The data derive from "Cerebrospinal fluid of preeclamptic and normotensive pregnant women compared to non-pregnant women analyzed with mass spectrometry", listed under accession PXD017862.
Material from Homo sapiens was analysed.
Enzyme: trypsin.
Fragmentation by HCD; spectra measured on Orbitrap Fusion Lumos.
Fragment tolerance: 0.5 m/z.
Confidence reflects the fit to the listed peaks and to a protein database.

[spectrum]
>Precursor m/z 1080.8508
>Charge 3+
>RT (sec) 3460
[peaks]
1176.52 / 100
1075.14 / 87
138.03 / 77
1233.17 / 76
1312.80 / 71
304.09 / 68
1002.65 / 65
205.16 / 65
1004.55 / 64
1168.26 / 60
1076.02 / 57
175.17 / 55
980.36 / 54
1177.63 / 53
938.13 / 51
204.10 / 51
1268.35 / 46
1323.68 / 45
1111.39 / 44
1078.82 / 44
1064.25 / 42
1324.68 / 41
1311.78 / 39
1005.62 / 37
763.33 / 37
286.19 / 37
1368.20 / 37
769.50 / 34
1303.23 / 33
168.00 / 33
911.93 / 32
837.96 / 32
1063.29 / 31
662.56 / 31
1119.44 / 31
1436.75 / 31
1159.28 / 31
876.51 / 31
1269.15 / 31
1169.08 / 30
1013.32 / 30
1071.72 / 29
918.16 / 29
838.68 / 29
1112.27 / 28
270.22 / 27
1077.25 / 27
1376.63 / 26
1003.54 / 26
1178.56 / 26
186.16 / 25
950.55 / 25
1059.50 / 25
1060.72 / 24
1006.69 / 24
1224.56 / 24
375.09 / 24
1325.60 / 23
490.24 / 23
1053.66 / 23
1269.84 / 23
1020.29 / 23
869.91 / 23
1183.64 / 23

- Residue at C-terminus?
  Arginine, i.e. R.

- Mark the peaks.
  175.17 -> y1 | 205.16 -> b2 | 270.22 -> y2-H2O | 304.09 -> b3 | 375.09 -> b4 | 490.24 -> b5 | 763.33 -> y7 | 769.50 -> y14^2+ | 837.96 -> y15^2+ | 876.51 -> y8 | 918.16 -> y25^3+ | 938.13 -> y17^2+ | 950.55 -> b18-H2O^2+ | 1004.55 -> y9 | 1005.62 -> y9 M+1 | 1020.29 -> b10 | 1059.50 -> y19^2+ | 1075.14 -> precursor-H2O^3+ | 1111.39 -> y20^2+ | 1119.44 -> y10 or b21^2+ | 1168.26 -> y21^2+ | 1176.52 -> y11 | 1177.63 -> y11 M+1 | 1268.35 -> y23^2+ | 1311.78 -> y24^2+ | 1323.68 -> y12 | 1324.68 -> y12 M+1 | 1376.63 -> y25^2+ | 1436.75 -> y13

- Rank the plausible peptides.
  TCVADESAENCDKSLHTLFGDKLCTVATLR
Reliability: almost certain, 99%
Could also be: none

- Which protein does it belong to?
  Albumin (ALB, P02768), residues 76 to 105.